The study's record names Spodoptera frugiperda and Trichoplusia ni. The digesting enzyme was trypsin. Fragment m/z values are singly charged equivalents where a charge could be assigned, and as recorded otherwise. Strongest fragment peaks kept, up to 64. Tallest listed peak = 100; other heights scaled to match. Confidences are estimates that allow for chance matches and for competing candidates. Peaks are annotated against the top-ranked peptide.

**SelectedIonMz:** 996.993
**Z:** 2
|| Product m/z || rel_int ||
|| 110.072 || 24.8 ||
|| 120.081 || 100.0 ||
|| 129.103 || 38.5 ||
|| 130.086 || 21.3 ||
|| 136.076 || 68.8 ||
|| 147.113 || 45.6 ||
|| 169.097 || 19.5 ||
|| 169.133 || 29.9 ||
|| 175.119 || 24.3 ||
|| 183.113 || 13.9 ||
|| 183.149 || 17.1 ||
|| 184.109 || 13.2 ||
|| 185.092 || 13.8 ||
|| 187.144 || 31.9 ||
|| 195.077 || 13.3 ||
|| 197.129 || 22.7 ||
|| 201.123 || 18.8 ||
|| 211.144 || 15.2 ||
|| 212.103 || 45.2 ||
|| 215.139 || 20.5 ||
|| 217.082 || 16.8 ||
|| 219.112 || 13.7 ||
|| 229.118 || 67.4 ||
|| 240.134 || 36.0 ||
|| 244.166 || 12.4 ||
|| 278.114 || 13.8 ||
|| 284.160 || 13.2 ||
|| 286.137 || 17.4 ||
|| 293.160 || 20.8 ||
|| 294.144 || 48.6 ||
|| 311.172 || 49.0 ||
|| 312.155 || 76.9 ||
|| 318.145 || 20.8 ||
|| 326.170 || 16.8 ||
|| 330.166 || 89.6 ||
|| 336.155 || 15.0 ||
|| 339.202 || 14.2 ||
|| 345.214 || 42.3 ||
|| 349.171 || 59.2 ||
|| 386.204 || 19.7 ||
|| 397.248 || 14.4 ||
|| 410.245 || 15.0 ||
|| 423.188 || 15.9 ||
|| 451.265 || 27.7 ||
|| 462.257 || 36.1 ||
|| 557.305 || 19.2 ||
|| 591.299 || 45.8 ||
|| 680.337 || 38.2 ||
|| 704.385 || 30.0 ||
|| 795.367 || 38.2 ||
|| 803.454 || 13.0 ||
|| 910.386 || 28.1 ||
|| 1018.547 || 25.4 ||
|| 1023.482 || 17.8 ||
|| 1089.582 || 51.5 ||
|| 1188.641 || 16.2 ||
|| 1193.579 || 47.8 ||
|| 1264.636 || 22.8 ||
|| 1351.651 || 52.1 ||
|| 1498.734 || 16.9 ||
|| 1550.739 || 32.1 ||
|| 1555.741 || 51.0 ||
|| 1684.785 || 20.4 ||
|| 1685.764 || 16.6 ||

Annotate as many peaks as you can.
mz,ion
129.103,y1-H2O
130.086,y1-NH3
147.113,y1
201.123,a2
229.118,b2
312.155,b3-H2O
330.166,b3
349.171,y3
386.204,internal-VATN
462.257,y4
591.299,y5
704.385,y6
803.454,y7
1018.547,y9
1089.582,y10
1188.641,y11
1550.739,y14

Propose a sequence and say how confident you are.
{"LDTISDC(cam)VATNVIEISDK": 0.99}

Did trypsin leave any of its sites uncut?
No site was missed.

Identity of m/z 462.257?
The peak at m/z 462.257 is the ion y4, which here means the last 4 residues (ISDK), charge 1+.